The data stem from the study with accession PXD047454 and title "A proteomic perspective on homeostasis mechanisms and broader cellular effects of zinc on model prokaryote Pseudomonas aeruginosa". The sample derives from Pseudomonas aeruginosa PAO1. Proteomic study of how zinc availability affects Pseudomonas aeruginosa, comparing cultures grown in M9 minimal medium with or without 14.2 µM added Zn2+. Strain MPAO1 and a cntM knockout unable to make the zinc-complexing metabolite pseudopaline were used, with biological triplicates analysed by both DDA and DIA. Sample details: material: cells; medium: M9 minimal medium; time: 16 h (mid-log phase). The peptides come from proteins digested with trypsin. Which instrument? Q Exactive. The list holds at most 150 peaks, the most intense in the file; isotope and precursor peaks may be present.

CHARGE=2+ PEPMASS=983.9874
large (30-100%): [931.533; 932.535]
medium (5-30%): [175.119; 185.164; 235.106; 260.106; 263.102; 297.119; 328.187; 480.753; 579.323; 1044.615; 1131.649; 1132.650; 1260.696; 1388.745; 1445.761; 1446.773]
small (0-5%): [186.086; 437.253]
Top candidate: DFMQGQESIPAAIAAYVR
Probability: 0.99
Not ruled out: none
Modifications: none
Calculated monoisotopic mass: 1965.9618 Da
Explained intensity: 93%
Taxon: Pseudomonas aeruginosa
Matched peaks: 175.12 y1+, 186.09 internal QG, 235.11 a2+, 260.11 internal MQ, 263.10 b2+, 437.25 y3+, 579.32 y5+, 931.53 y9+, 932.54 y9+ M+1, 1044.62 y10+, 1131.65 y11+, 1132.65 y11+ M+1, 1260.70 y12+, 1388.75 y13+, 1445.76 y14+, 1446.77 y14+ M+1